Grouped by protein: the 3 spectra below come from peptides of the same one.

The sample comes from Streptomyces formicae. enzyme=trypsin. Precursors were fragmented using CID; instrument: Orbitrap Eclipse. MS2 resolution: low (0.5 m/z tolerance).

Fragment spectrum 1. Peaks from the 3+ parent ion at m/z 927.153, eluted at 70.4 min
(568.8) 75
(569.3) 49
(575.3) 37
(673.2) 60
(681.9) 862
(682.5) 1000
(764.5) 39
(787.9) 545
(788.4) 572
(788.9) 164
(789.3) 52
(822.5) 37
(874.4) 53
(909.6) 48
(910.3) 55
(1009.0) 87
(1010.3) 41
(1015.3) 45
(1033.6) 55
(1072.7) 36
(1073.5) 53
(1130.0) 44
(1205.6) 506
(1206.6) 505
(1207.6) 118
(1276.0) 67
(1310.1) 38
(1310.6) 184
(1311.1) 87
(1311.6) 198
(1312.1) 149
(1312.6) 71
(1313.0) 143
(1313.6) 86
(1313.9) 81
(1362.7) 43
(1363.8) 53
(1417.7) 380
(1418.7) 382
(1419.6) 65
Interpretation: (tmtpro)-AQAWLSEDPDPETRDELAK(tmtpro)
Confidence: 99%
Other possibilities: n/a
Assigned peaks:
(568.8) 75 (y7^2)
(569.3) 49 (unknown)
(575.3) 37 (b3)
(673.2) 60 (unknown)
(681.9) 862 (y9^2)
(682.5) 1000 (unknown)
(764.5) 39 (y4)
(787.9) 545 (y11^2)
(788.4) 572 (unknown)
(788.9) 164 (unknown)
(789.3) 52 (unknown)
(822.5) 37 (b12^2)
(874.4) 53 (b5)
(909.6) 48 (unknown)
(910.3) 55 (unknown)
(1009.0) 87 (b15^2)
(1010.3) 41 (y15^2)
(1015.3) 45 (unknown)
(1033.6) 55 (unknown)
(1072.7) 36 (b7-18)
(1073.5) 53 (unknown)
(1130.0) 44 (unknown)
(1205.6) 506 (b8)
(1206.6) 505 (unknown)
(1207.6) 118 (unknown)
(1276.0) 67 (unknown)
(1310.1) 38 (unknown)
(1310.6) 184 (unknown)
(1311.1) 87 (unknown)
(1311.6) 198 (unknown)
(1312.1) 149 (unknown)
(1312.6) 71 (unknown)
(1313.0) 143 (unknown)
(1313.6) 86 (unknown)
(1313.9) 81 (unknown)
(1362.7) 43 (y9)
(1363.8) 53 (unknown)
(1417.7) 380 (b10)
(1418.7) 382 (b10+i)
(1419.6) 65 (unknown)

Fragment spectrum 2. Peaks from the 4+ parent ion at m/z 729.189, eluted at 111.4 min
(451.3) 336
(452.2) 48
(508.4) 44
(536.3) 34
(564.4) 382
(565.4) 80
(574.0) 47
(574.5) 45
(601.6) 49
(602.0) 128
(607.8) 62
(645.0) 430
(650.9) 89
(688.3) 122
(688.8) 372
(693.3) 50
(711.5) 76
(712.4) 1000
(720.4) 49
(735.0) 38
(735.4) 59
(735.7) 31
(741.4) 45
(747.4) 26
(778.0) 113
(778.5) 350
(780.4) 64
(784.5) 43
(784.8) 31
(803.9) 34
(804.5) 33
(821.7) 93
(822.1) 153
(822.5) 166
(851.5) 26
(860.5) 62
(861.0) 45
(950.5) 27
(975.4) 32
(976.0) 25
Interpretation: (tmtpro)-DK(tmtpro)DGITAALLLTELASELK(tmtpro)
Confidence: 99%
Other possibilities: n/a
Assigned peaks:
(451.3) 336 (y1)
(452.2) 48 (y1+i)
(508.4) 44 (unknown)
(536.3) 34 (unknown)
(564.4) 382 (y2)
(565.4) 80 (y2+i)
(574.0) 47 (unknown)
(574.5) 45 (unknown)
(601.6) 49 (unknown)
(602.0) 128 (unknown)
(607.8) 62 (unknown)
(645.0) 430 (unknown)
(650.9) 89 (unknown)
(688.3) 122 (unknown)
(688.8) 372 (unknown)
(693.3) 50 (y3)
(711.5) 76 (unknown)
(712.4) 1000 (unknown)
(720.4) 49 (unknown)
(735.0) 38 (unknown)
(735.4) 59 (unknown)
(735.7) 31 (unknown)
(741.4) 45 (unknown)
(747.4) 26 (b9^2)
(778.0) 113 (unknown)
(778.5) 350 (unknown)
(780.4) 64 (y4)
(784.5) 43 (unknown)
(784.8) 31 (unknown)
(803.9) 34 (b10^2)
(804.5) 33 (unknown)
(821.7) 93 (unknown)
(822.1) 153 (unknown)
(822.5) 166 (unknown)
(851.5) 26 (y5)
(860.5) 62 (b11^2)
(861.0) 45 (unknown)
(950.5) 27 (b3-17)
(975.4) 32 (unknown)
(976.0) 25 (unknown)

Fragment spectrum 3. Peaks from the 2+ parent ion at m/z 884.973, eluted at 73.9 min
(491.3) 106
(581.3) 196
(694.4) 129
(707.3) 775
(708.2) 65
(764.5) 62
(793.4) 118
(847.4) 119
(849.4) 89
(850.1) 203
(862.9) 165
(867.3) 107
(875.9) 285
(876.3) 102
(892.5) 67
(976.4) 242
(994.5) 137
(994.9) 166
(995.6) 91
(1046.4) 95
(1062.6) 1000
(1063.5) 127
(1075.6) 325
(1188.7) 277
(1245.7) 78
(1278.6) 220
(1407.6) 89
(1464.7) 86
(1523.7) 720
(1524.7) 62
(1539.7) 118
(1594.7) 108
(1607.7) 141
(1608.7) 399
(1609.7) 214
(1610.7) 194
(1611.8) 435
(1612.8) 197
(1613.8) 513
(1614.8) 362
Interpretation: (tmtpro)-GETDGLVVIGYDAR
Confidence: 99%
Other possibilities: n/a
Assigned peaks:
(491.3) 106 (b2)
(581.3) 196 (y5)
(694.4) 129 (y6)
(707.3) 775 (b4)
(708.2) 65 (b4+i)
(764.5) 62 (b5)
(793.4) 118 (y7)
(847.4) 119 (unknown)
(849.4) 89 (a6)
(850.1) 203 (unknown)
(862.9) 165 (unknown)
(867.3) 107 (unknown)
(875.9) 285 (parent-18^2)
(876.3) 102 (unknown)
(892.5) 67 (y8)
(976.4) 242 (b7)
(994.5) 137 (unknown)
(994.9) 166 (unknown)
(995.6) 91 (unknown)
(1046.4) 95 (unknown)
(1062.6) 1000 (y10)
(1063.5) 127 (y10+i)
(1075.6) 325 (b8)
(1188.7) 277 (b9)
(1245.7) 78 (b10)
(1278.6) 220 (y12)
(1407.6) 89 (y13)
(1464.7) 86 (unknown)
(1523.7) 720 (b12)
(1524.7) 62 (b12+i)
(1539.7) 118 (unknown)
(1594.7) 108 (b13)
(1607.7) 141 (unknown)
(1608.7) 399 (unknown)
(1609.7) 214 (unknown)
(1610.7) 194 (unknown)
(1611.8) 435 (unknown)
(1612.8) 197 (unknown)
(1613.8) 513 (unknown)
(1614.8) 362 (unknown)

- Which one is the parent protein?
  Phosphomannomutase (KY5_5049c, A0A291QEX6).

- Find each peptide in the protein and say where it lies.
  AQAWLSEDPDPETRDELAK (11-29), GETDGLVVIGYDAR (85-98), DKDGITAALLLTELASELK (395-413).

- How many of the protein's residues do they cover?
  Residues covered: 52; residues in the protein: 547; coverage: 10%.